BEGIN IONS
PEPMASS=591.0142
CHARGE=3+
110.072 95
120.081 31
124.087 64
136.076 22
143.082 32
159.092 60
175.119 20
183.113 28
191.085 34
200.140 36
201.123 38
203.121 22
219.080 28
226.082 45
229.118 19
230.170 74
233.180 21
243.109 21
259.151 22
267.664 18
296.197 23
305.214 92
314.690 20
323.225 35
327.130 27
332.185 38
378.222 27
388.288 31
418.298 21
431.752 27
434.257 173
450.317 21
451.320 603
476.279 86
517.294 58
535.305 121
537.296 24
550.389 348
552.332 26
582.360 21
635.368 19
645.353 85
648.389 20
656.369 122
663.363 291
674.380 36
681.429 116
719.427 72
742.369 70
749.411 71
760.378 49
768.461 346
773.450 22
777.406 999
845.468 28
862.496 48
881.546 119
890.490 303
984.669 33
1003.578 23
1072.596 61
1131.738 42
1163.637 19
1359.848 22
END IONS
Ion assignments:
mz,ion
451.320,y1+
550.389,y2+
681.429,y3+
768.461,y4+
881.546,y5+
434.257,b1+
535.305,b2+
663.363,b3+
777.406,b4+
890.490,b5+
1003.578,b6+
517.294,b2-H2O+
645.353,b3-H2O+
760.378,b4-NH3+
1072.596,b7-H2O+
635.368,a3+
749.411,a4+
862.496,a5+
183.113,int(IS-H2O)
191.085,int(SM-CO)
201.123,int(IS)
219.080,int(SM)
243.109,int(QN)
305.214,tag ion
Shortlist:
#1 [TMTpro]-ETQNIISMVK[TMTpro] - 0.99
Elemental formula: C65[13C]14H137N15[15N]4O23S | Monoisotopic mass: 1770.0207 Da | Protein: Nebulette isoform X1 (NEBL, A0A9F2NVJ8) | Taxon: Python bivittatus

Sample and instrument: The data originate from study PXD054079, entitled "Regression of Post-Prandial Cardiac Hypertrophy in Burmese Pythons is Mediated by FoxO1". The sample material stems from Python bivittatus. Conditions of this sample: material: heart ventricle tissue; mixed: pooled feeding timepoints (TMT multiplex). The enzyme used for digestion was trypsin. For these measurements the instrument was Q Exactive HF-X. The software merged each recognised isotope cluster into one peak at charge 1.